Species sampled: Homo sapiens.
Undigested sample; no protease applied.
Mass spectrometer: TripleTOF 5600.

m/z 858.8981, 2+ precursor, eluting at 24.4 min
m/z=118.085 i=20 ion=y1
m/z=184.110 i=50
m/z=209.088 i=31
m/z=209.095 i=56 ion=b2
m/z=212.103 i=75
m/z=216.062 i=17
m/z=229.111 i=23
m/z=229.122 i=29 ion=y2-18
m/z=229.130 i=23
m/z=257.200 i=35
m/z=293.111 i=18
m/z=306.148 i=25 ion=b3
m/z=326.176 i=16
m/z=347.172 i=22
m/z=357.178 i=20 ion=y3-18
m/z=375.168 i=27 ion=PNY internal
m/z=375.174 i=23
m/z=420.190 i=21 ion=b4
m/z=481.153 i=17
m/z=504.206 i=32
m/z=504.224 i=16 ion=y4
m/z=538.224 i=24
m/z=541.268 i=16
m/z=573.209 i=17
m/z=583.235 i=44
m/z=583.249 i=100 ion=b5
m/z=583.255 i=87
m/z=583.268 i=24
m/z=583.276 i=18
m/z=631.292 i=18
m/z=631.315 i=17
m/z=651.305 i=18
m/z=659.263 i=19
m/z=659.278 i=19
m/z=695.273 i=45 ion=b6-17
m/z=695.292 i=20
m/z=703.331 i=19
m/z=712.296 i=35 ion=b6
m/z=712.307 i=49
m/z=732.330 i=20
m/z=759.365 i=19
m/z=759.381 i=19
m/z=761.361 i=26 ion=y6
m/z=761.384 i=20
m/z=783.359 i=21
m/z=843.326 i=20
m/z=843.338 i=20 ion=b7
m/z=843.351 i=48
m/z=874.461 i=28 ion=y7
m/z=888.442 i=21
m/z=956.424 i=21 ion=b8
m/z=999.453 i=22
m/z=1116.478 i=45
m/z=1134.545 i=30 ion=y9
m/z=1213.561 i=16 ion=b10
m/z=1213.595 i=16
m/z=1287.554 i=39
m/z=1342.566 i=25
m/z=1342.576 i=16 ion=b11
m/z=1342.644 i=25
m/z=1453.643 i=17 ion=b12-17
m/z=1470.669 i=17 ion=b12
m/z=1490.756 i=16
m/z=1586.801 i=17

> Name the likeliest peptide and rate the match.
[-17.0265]-QPPNYEMLKEEQEV - 0.99

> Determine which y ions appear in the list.
y1, y4, y6, y7 and y9.

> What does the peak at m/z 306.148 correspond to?
The peak at m/z 306.148 belongs to b3, i.e. the first 3 residues (QPP), charge 1+.

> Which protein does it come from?
Interferon-induced transmembrane protein 2 (IFITM2, Q01629), residues 15 to 28.